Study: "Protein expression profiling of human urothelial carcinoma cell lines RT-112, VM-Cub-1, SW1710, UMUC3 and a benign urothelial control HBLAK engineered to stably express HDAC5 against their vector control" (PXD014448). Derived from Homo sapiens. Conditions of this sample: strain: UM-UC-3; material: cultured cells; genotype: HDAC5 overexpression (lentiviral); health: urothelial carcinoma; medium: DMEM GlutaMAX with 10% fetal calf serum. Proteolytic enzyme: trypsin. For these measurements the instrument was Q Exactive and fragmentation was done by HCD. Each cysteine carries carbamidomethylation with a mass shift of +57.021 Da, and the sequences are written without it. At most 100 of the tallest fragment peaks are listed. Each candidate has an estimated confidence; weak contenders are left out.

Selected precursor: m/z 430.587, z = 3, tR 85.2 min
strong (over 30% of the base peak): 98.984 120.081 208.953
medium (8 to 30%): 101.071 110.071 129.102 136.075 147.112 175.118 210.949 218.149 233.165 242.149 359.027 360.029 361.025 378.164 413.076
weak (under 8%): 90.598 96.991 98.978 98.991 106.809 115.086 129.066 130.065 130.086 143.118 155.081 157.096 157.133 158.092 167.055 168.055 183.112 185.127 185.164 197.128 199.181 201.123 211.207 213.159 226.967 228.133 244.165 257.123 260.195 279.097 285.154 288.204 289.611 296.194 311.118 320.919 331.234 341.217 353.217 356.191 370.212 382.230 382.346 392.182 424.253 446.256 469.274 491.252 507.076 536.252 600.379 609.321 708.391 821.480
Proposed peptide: GAVGALLVYDIAK
Est. probability: 99%
Mods: none | Formula: C60H100N14O17 | Monoisotopic mass: 1288.7391 Da | Backbone bonds with an ion: 11 of 12
Fragment annotation: 147.112 (y1), 218.149 (y2), 331.234 (y3), 446.256 (y4), 609.321 (y5), 708.391 (y6), 821.480 (y7), 129.066 (b2), 228.133 (b3), 285.154 (b4), 356.191 (b5), 469.274 (b6), 129.102 (y1-H2O), 130.086 (y1-NH3), 201.123 (y2-NH3), 101.071 (a2), 136.075 (imm(Y))